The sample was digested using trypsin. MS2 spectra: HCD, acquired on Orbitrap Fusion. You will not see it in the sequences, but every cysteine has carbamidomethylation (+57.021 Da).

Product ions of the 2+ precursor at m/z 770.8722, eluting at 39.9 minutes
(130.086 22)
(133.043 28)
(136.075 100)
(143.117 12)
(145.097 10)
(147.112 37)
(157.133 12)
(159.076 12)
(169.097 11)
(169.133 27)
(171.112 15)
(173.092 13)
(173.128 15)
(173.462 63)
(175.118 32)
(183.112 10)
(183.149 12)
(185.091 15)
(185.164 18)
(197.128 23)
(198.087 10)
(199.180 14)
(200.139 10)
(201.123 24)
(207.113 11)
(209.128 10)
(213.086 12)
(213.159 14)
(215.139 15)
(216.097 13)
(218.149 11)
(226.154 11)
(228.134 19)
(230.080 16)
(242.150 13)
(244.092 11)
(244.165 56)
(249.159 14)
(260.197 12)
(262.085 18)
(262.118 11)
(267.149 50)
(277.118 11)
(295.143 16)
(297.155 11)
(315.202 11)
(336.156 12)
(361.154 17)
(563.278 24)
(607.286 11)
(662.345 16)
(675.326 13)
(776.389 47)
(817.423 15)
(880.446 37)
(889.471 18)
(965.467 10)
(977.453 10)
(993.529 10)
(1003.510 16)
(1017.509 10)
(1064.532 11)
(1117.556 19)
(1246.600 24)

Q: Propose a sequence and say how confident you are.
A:
1) FFENNLNVSETAR (99%)

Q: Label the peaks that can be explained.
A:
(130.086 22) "n/a"
(133.043 28) "n/a"
(136.075 100) "n/a"
(143.117 12) "n/a"
(145.097 10) "n/a"
(147.112 37) "n/a"
(157.133 12) "n/a"
(159.076 12) "n/a"
(169.097 11) "n/a"
(169.133 27) "n/a"
(171.112 15) "n/a"
(173.092 13) "n/a"
(173.128 15) "n/a"
(173.462 63) "n/a"
(175.118 32) "y1"
(183.112 10) "n/a"
(183.149 12) "n/a"
(185.091 15) "n/a"
(185.164 18) "n/a"
(197.128 23) "n/a"
(198.087 10) "n/a"
(199.180 14) "n/a"
(200.139 10) "n/a"
(201.123 24) "n/a"
(207.113 11) "n/a"
(209.128 10) "n/a"
(213.086 12) "n/a"
(213.159 14) "n/a"
(215.139 15) "n/a"
(216.097 13) "n/a"
(218.149 11) "n/a"
(226.154 11) "n/a"
(228.134 19) "n/a"
(230.080 16) "n/a"
(242.150 13) "n/a"
(244.092 11) "n/a"
(244.165 56) "n/a"
(249.159 14) "n/a"
(260.197 12) "n/a"
(262.085 18) "n/a"
(262.118 11) "n/a"
(267.149 50) "a2"
(277.118 11) "n/a"
(295.143 16) "b2"
(297.155 11) "n/a"
(315.202 11) "n/a"
(336.156 12) "n/a"
(361.154 17) "n/a"
(563.278 24) "y5"
(607.286 11) "n/a"
(662.345 16) "y6"
(675.326 13) "n/a"
(776.389 47) "y7"
(817.423 15) "n/a"
(880.446 37) "n/a"
(889.471 18) "y8"
(965.467 10) "n/a"
(977.453 10) "n/a"
(993.529 10) "n/a"
(1003.510 16) "y9"
(1017.509 10) "n/a"
(1064.532 11) "n/a"
(1117.556 19) "y10"
(1246.600 24) "y11"

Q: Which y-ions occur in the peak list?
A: y1, y5, y6, y7, y8, y9, y10 and y11.

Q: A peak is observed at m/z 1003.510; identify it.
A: m/z 1003.510 is assigned as y9, that is, the last 9 residues (NLNVSETAR), charge 1+.

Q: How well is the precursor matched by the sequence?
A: Theoretical m/z 770.8732; mass error -1.2 ppm.

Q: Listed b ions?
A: b2.